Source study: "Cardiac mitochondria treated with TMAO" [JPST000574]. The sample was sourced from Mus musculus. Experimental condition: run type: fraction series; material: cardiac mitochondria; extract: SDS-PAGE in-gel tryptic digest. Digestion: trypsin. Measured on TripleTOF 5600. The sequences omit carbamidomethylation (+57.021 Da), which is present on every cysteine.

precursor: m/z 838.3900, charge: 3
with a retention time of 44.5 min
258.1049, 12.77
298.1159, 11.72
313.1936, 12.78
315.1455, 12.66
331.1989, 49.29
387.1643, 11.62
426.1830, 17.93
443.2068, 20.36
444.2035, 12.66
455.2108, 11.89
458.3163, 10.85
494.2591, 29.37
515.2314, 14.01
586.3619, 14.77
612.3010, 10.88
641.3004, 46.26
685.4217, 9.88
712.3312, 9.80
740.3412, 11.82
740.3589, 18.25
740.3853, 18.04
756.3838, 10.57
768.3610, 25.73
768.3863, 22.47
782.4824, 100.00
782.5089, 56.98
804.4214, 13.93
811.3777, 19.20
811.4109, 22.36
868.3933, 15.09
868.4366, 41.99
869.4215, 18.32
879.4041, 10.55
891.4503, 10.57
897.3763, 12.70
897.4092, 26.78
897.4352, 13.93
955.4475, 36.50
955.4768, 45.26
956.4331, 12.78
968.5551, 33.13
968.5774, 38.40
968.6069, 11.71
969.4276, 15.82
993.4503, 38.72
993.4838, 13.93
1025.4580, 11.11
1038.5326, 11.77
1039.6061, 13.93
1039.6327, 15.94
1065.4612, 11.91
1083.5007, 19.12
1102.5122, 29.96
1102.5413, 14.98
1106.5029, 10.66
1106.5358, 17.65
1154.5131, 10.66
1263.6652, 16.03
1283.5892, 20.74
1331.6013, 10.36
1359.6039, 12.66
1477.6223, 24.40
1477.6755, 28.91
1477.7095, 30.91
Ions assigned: 298.1159 (b2-NH3+), 315.1455 (b2+), 331.1989 (y3+), 387.1643 (internal-EWA), 426.1830 (b3-NH3+), 443.2068 (b3+), 455.2108 (internal-PDIE), 494.2591 (y4+), 641.3004 (y5+), 712.3312 (internal-PDIEWA), 740.3589 (y6+), 768.3610 (b6+), 804.4214 (y8-CH4SO+), 811.4109 (y7+), 868.4366 (y8+), 879.4041 (b7-H2O+), 897.4092 (b7+), 955.4475 (y9+), 1038.5326 (y10-CH4SO+), 1065.4612 (b8-H2O+), 1083.5007 (b8+), 1102.5122 (y10+), 1154.5131 (b9+), 1283.5892 (b10+), 1359.6039 (y12+)
Match: QWQPDIEWAEQFSGAVM[Oxidation]YPSK, 99%
Chemical formula: C115H161N27O35S
Error: +4.5 ppm
Protein's organism: Mus musculus
Residues whose order the peaks leave open: Q1-W2, P4-I6, P19-K21